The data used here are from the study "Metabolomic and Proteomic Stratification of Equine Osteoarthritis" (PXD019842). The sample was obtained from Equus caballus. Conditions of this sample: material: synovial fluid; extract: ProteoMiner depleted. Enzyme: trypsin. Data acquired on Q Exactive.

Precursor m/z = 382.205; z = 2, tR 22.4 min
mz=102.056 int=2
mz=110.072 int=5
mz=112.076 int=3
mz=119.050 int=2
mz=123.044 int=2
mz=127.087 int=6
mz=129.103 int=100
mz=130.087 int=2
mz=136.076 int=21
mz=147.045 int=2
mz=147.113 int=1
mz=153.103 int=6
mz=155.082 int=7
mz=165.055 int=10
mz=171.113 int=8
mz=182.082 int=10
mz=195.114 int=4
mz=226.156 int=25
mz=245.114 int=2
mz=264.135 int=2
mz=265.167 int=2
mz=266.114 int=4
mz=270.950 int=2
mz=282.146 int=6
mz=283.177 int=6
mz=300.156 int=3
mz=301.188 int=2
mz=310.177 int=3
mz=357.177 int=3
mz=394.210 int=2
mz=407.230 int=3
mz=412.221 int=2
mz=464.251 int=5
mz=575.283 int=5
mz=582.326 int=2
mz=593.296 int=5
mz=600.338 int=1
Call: VAEGPYK
Est. probability: 95%
Calculated mass: 762.3912 Da | Backbone bonds with an ion: 5 of 6 | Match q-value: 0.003 | Species: Equus caballus | Precursor neutral mass: 762.395 Da | Specificity: one end was not made by the enzyme | Order taken from the database: V1-A2
Marked peaks:
- 129.103: y1-18
- 136.076: imm(Y)
- 171.113: b2
- 282.146: b3-18
- 153.103: b2-18
- 593.296: y5
- 464.251: y4
- 575.283: y5-18
- 407.230: y3
- 300.156: b3
- 310.177: y2
- 357.177: b4
- 130.087: y1-17
- 102.056: imm(E)
- 147.113: y1